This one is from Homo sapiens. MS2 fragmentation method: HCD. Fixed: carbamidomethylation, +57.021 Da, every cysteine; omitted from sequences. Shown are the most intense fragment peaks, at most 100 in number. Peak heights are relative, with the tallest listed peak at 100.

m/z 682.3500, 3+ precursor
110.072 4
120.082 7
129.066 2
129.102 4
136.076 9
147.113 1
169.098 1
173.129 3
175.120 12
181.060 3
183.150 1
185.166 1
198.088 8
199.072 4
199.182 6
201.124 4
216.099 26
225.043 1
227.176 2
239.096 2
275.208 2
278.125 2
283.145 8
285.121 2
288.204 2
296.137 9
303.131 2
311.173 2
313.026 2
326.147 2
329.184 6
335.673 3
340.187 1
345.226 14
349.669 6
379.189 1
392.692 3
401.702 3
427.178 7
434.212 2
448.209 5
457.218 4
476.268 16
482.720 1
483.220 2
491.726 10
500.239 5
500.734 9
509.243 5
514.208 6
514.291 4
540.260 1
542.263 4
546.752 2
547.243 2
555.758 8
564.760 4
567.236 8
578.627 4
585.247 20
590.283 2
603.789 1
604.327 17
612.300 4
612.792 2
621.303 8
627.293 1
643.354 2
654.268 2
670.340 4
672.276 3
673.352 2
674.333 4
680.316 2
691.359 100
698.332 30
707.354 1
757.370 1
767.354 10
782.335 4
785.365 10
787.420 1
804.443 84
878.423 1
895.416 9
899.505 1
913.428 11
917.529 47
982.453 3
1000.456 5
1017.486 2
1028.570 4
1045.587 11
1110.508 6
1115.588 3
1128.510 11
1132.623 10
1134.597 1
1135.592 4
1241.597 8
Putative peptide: ASHMSALSQSQLISQMGIR
Confidence: high
Modifications: none | Elemental formula: C84H145N27O28S2 | Theoretical neutral mass: 2044.0194 Da | Mass error: +4.3 ppm | Matched intensity: 84% | Bonds covered: 16 of 18 | Protein match: TOX high mobility group box family member 2 (TOX2, Q96NM4) | Protein positions: 174-192
Fragment ions: 691.36 = y6; 804.44 = y7; 917.53 = y8; 698.33 = b7; 216.10 = SQ internal; 585.25 = b6; 604.33 = y5; 476.27 = y4; 345.23 = y3; 175.12 = y1; 913.43 = b9; 1128.51 = b11; 1045.59 = y9; 785.37 = b8; 1132.62 = y10; 767.35 = b8-H2O; 491.73 = b10-H2O++; 500.73 = b10++; 296.14 = b3; 895.42 = b9-H2O; 555.76 = b11-H2O++; 567.24 = b6-H2O; 621.30 = b12++; 198.09 = SQ-H2O internal; 1241.60 = b12; 427.18 = b4; 349.67 = b7++; 199.18 = LI-CO internal; 329.18 = LSQ internal; 514.21 = b5; 1110.51 = b11-H2O; 1000.46 = b10; 448.21 = b9-H2O++; 514.29 = y9-H2O++; 1028.57 = y9-NH3; 564.76 = b11++; 670.34 = a7; 457.22 = b9++; 201.12 = LS internal; 612.30 = b12-H2O++; 110.07 = immonium H; 674.33 = y6-NH3; 173.13 = LS-CO internal; 1115.59 = y10-NH3; 982.45 = b10-H2O; 227.18 = LI internal; 680.32 = b7-H2O; 285.12 = SQS-H2O internal; 278.13 = b3-H2O; 311.17 = LSQ-H2O internal; 288.20 = y2; 673.35 = y6-H2O; 612.79 = b12-NH3++; 303.13 = SQS internal; 787.42 = y7-NH3; 757.37 = a8